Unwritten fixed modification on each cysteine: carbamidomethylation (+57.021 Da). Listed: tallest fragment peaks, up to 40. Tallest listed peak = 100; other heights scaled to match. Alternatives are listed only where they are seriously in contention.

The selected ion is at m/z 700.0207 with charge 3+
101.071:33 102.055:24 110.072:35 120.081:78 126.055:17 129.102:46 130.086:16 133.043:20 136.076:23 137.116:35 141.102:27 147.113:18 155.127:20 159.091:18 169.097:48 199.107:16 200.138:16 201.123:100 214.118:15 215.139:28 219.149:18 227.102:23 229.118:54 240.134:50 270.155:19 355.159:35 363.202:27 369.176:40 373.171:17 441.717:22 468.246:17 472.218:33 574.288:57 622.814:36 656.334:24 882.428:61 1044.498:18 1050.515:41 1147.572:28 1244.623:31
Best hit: DLGSLPAAEPPPAPESGLEDK[+8.0142]
Match probability: 0.90
Elemental formula: C85[13C]6H144N20[15N]2O34 | Calculated monoisotopic mass: 2097.0357 Da | Backbone bonds with an ion: 9 of 20 | Precursor neutral mass: 2097.040 Da | Order not shown by the fragments: D1-L2, G3-S4, L5-E9, P12-A13, P14-E15, S16-E19
Identified fragments:
  102.055 imm E
  137.116 y1-H2O
  141.102 int PA-CO
  155.127 y1
  169.097 int PA
  199.107 int EP-CO
  201.123 a2
  227.102 int EP
  229.118 b2
  240.134 int PAA
  270.155 y2
  355.159 b4-H2O
  363.202 int PPPA
  369.176 int PAAE
  373.171 b4
  441.717 y8++
  468.246 b5-H2O
  574.288 y11++
  622.814 y12++
  656.334 y6
  882.428 y8
  1050.515 y10
  1147.572 y11
  1244.623 y12

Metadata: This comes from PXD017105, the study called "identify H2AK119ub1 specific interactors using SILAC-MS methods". The sample comes from Homo sapiens. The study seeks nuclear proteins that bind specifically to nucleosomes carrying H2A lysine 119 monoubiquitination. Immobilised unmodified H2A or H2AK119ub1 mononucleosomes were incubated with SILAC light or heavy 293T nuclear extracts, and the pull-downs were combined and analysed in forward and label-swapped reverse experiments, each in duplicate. SILAC-labelled 293T nuclear extract; pull-down with biotinylated H2A or H2AK119ub1 mononucleosomes on streptavidin beads; light and heavy eluates combined, in-gel digested; nano-LC-MS/MS on Easy nLC 1000 with Q Exactive. The sample: strain: HEK293T; material: nuclear extract pull-down; extract: mononucleosome pull-down, in-gel digest; bait: H2AK119ub1 mononucleosome and unmodified H2A mononucleosome mixed. Protein digestion was performed with trypsin. Setup: Q Exactive, HCD.